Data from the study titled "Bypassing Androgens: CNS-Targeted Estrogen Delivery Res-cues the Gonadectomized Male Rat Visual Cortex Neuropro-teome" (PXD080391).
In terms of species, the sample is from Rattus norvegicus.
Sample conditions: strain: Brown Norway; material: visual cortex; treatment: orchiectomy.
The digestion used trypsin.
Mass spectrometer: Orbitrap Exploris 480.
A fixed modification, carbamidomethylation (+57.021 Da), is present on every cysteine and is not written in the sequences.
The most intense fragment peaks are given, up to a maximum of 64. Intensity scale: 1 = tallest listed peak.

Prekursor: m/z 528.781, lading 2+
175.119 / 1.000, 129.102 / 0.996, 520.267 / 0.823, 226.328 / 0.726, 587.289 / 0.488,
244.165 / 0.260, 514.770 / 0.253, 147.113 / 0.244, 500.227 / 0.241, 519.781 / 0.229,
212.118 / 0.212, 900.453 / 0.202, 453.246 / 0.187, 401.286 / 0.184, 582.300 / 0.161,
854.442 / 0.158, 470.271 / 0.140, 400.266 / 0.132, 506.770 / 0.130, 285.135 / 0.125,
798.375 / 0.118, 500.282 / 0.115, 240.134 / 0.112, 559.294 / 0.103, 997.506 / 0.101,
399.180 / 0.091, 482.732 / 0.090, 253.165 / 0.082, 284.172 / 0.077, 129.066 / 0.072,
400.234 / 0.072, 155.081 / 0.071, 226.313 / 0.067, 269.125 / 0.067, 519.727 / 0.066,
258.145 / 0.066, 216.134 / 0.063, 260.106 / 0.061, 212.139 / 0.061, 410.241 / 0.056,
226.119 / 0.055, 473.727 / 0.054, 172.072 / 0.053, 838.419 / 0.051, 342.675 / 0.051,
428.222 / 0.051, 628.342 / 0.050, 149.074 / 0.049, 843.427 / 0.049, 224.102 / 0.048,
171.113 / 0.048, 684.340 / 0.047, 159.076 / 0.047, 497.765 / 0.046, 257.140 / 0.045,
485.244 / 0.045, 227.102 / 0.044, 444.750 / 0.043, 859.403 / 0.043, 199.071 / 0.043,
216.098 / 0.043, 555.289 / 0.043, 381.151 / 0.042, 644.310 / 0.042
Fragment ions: y1 +R (175.119) | y4 +PPT (470.271) | y6 +SA (628.342) | y8 +QS (843.427) | y9 +G (900.453) | b6 (587.289) | b7 +P (684.340) | b7++ (342.675) | y4-NH3 (453.246) | a6 (559.294) | parent-H2O++ (519.781) | parent-NH3++ (520.267)
First choice: RGQSSAPPTR 0.99
Calculated monoisotopic mass: 1055.5472 Da; Matched intensity: 35%; Bonds covered: 6 of 9; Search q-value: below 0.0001; Protein: MAP6 domain containing 1 (Map6d1, A0ABK0L8G5); Protein positions: 97-106; Organism: Rattus norvegicus; Precursor neutral mass: 1055.547 Da; Order taken from the database: Q3-S4, S5-A6, P8-T9